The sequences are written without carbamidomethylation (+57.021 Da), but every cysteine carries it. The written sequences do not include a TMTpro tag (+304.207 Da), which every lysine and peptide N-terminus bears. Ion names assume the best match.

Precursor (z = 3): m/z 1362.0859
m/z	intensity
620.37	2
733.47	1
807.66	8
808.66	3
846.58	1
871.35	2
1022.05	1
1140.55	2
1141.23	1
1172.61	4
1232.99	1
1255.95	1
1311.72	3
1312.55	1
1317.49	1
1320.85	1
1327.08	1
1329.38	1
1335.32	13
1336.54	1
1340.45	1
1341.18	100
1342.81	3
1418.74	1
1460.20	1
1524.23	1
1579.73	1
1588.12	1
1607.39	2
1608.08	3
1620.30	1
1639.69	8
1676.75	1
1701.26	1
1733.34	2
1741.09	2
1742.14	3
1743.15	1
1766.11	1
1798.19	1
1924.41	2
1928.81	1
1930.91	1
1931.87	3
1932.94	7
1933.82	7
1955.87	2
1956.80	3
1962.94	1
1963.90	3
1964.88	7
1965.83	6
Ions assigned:
807.66 y4
1741.09 y12
871.35 y12²⁺
1311.72 y20²⁺
1172.61 b17²⁺
1639.69 b25²⁺
1955.87 b28²⁺
808.66 y4 isotope
1742.14 y12 isotope
Possible peptides:
* WELLQQM(+15.99)NVGTRPIN(+0.98)LEPIFQGYIDSLKR, 45%
* WELLQQM(+15.99)NVGTRPINLEPIFQ(+0.98)GYIDSLKR, 10%
* WELLQQM(+15.99)N(+0.98)VGTRPINLEPIFQGYIDSLKR, 10%
These differ only in where the modification sits.

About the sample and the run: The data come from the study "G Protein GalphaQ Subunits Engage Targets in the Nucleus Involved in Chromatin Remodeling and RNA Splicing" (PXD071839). organism=Homo sapiens. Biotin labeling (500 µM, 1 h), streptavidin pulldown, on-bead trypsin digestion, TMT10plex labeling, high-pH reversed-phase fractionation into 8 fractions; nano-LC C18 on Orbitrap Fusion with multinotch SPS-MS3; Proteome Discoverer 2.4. Recorded for this sample: strain: HEK293A; material: cells; extract: streptavidin pulldown of biotinylated proteins; multiplexed conditions: Galphaq(Q209L)-TurboID, Galphaq(wild type)-TurboID, TurboID-CaaX control. Peptides were generated by digestion with trypsin. Instrument: Orbitrap Fusion, CID. MS2 resolution: low (0.5 m/z tolerance).